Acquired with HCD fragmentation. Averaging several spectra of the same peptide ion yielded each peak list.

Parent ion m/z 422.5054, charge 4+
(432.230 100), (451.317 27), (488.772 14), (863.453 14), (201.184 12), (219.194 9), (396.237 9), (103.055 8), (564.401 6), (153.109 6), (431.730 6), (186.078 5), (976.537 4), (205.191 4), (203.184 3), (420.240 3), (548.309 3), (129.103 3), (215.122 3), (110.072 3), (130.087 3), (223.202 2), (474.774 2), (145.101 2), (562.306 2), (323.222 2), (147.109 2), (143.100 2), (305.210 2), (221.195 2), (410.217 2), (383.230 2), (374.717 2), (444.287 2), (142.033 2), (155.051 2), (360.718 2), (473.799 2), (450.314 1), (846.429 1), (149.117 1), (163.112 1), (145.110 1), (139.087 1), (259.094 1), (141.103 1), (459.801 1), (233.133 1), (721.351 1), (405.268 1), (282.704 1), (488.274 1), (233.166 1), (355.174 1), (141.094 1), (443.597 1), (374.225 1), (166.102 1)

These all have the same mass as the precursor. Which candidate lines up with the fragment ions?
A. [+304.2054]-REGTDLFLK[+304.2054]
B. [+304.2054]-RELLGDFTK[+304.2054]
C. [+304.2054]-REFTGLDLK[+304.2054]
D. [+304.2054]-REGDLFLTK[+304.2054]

It's A: [+304.2054]-REGTDLFLK[+304.2054]. b and y ions that find a matching peak: 9 for A, 1 for B, 4 for C and 1 for D.

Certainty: almost certain
Marked peaks:
- y1+, 451.32
- y2+, 564.40
- y2++, 282.70
- b4++, 374.72
- b5+, 863.45
- b5++, 432.23
- b6+, 976.54
- b6++, 488.77
- b7++, 562.31
- b5-NH3+, 846.43
- tag ion, 305.21